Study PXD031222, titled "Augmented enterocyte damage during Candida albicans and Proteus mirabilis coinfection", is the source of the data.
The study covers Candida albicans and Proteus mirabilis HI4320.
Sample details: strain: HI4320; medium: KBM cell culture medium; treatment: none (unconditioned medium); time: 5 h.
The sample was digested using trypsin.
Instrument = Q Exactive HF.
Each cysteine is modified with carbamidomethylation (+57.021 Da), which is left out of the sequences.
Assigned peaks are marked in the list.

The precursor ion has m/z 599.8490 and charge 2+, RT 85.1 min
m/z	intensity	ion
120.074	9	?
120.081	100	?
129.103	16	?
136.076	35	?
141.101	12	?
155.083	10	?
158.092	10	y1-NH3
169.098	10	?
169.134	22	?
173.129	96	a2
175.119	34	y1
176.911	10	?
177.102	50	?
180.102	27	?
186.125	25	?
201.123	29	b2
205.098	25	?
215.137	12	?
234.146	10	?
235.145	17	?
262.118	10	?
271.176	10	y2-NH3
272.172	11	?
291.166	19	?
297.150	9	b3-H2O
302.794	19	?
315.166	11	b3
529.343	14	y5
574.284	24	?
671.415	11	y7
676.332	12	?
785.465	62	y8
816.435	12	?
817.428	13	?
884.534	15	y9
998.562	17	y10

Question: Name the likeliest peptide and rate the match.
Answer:
#1 SLNVNAAAGILR (confidence 99%)